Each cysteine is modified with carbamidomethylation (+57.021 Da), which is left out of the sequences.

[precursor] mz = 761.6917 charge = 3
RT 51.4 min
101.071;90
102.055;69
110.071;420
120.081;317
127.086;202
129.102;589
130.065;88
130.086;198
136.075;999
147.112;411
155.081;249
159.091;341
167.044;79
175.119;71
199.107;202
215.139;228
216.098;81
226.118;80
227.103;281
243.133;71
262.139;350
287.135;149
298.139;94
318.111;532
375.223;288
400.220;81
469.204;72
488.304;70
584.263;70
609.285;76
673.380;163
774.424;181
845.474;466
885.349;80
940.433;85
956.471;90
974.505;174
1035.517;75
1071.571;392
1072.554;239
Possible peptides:
1. GPM[Dioxidation]IM[Oxidation]SGYVNNPEATNALIDK: good
Modifications: dioxidation on M3 and oxidation on M5; Theoretical neutral mass: 2282.0559 Da; Observed mass: 2282.053 Da; Order not fixed by the main ion series: G1-P2, I4-Y8, V9-N11, N16-A17
Annotated peaks: Y immonium 136.075 | y1-H2O 129.102 | b3 318.111 | y8 845.474 | y1 147.112 | y10 1071.571 | y2 262.139 | y3 375.223 | int. PE 227.103 | b2 155.081 | int. PE-CO 199.107 | a2 127.086 | y1-NH3 130.086 | y7 774.424 | y9 974.505 | y6 673.380 | int. ATN 287.135 | int. PEA 298.139 | int. TNAL 400.220 | int. TN 216.098 | b8 885.349 | y4 488.304 | int. PEATNA 584.263 | E immonium 102.055

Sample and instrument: Protease used: trypsin. Fragmentation: HCD; instrument: Q Exactive.